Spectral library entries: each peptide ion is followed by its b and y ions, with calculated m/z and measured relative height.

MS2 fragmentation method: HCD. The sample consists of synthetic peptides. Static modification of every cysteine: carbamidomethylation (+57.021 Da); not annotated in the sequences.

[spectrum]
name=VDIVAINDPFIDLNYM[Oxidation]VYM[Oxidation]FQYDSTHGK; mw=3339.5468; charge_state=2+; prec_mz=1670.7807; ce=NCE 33
- 215.103:18 "b2"
- 328.187:100 "b3"
- 341.193:23 "y3"
- 427.255:32 "b4"
- 498.292:69 "b5"
- 529.273:28 "y5"
- 611.376:11 "b6"
- 644.300:22 "y6"
- 807.363:19 "y7"
- 1082.490:20 "y9"
- 1392.589:12 "y11"

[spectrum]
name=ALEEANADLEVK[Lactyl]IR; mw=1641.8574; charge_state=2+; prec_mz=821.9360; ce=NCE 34
- 175.119:100 "y1"
- 185.128:48 "b2"
- 288.203:21 "y2"
- 314.171:21 "b3"
- 443.214:14 "b4"
- 488.319:24 "y3"
- 716.430:19 "y5"
- 829.514:29 "y6"
- 944.541:67 "y7"
- 1015.578:52 "y8"
- 1129.621:39 "y9"
- 1200.658:34 "y10"
- 1329.701:32 "y11"

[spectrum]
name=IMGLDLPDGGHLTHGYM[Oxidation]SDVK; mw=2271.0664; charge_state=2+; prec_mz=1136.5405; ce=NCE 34
- 147.113:35 "y1"
- 245.132:60 "b2"
- 246.181:55 "y2"
- 302.153:100 "b3"
- 530.264:85 "b5"
- 595.276:23 "y5"
- 815.360:92 "y7"
- 815.370:92 "y15²⁺"
- 871.912:21 "y16²⁺"
- 1053.467:23 "y9"
- 1106.530:29 "b11"
- 1166.551:18 "y10"
- 1417.653:28 "y13"
- 1629.733:45 "y15"

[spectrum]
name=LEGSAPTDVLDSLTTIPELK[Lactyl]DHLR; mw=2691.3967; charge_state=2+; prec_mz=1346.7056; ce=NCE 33
- 175.119:33 "y1"
- 243.134:8 "b2"
- 288.203:17 "y2"
- 300.155:9 "b3"
- 425.262:57 "y3"
- 540.289:7 "y4"
- 853.489:12 "y6"
- 1079.584:100 "y8"
- 1192.668:17 "y9"
- 1293.716:13 "y10"
- 1394.764:20 "y11"
- 1507.848:7 "y12"
- 1594.880:13 "y13"
- 1709.907:8 "y14"
- 1710.880:21 "b17"
- 1822.991:5 "y15"

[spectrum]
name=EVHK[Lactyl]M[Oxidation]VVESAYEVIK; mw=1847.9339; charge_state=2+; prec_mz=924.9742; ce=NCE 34
- 147.113:100 "y1"
- 229.118:42 "b2"
- 260.197:77 "y2"
- 366.177:99 "b3"
- 566.293:55 "b4"
- 713.329:62 "b5"
- 810.919:77 "y13²⁺"
- 911.466:51 "b7"
- 938.483:48 "y8"
- 1037.551:60 "y9"
- 1136.620:54 "y10"
- 1198.577:64 "b10"
- 1283.655:41 "y11"
- 1490.683:40 "b12"

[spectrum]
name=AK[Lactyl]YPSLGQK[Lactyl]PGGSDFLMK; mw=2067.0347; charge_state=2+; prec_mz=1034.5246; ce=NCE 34
- 147.113:9 "y1"
- 272.160:67 "b2"
- 278.153:10 "y2"
- 391.237:4 "y3"
- 435.224:16 "b3"
- 538.306:11 "y4"
- 740.365:3 "y6"
- 797.386:4 "y7"
- 817.416:9 "y15²⁺"
- 854.408:7 "y8"
- 951.460:100 "y9"
- 1151.577:15 "y10"
- 1336.657:24 "y12"
- 1536.773:6 "y14"
- 1633.825:26 "y15"

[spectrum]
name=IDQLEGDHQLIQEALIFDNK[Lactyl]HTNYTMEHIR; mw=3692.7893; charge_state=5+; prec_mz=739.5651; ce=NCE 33
- 175.119:9 "y1"
- 229.118:100 "b2"
- 229.120:100 "y5³⁺"
- 288.203:4 "y2"
- 357.177:8 "b3"
- 425.262:3 "y3"
- 518.738:3 "b9²⁺"
- 554.305:5 "y4"
- 651.306:4 "y10²⁺"
- 685.345:5 "y5"
- 695.852:3 "b12²⁺"
- 751.364:3 "y11²⁺"
- 760.373:2 "b13²⁺"
- 786.393:4 "y6"
- 808.386:6 "y12²⁺"
- 865.899:8 "y13²⁺"
- 939.434:31 "y14²⁺"
- 995.976:15 "y15²⁺"
- 1036.469:6 "b9"
- 1047.505:19 "b26³⁺"
- 1052.518:12 "y16²⁺"
- 1063.499:10 "y8"
- 1149.553:9 "b10"
- 1164.547:8 "y9"
- 1262.638:4 "b11"
- 1301.606:5 "y10"

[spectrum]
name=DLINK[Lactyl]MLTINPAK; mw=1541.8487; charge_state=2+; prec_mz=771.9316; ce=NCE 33
- 147.113:29 "y1"
- 218.150:9 "y2"
- 229.118:100 "b2"
- 315.203:96 "y3"
- 342.202:21 "b3"
- 429.246:70 "y4"
- 456.245:14 "b4"
- 542.330:19 "y5"
- 544.313:5 "y9²⁺"
- 643.377:62 "y6"
- 656.361:19 "b5"
- 756.461:55 "y7"
- 787.402:5 "b6"
- 887.502:78 "y8"
- 900.486:4 "b7"
- 1087.618:34 "y9"
- 1201.661:58 "y10"
- 1314.745:8 "y11"

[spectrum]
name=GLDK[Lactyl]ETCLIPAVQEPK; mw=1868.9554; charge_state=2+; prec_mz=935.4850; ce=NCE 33
- 147.113:15 "y1"
- 171.113:8 "b2"
- 244.166:23 "y2"
- 286.140:20 "b3"
- 373.208:4 "y3"
- 486.256:2 "b4"
- 501.267:10 "y4"
- 600.335:11 "y5"
- 615.298:4 "b5"
- 671.372:3 "y6"
- 768.425:100 "y7"
- 881.509:17 "y8"
- 994.593:7 "y9"

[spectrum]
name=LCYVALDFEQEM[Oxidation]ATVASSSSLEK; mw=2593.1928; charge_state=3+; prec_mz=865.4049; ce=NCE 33
- 147.113:49 "y1"
- 276.155:52 "y2"
- 389.239:40 "y3"
- 476.271:41 "y4"
- 563.304:55 "y5"
- 650.336:25 "y6"
- 737.368:100 "y7"
- 808.405:94 "y8"
- 1239.571:14 "b10"
- 1368.614:19 "b11"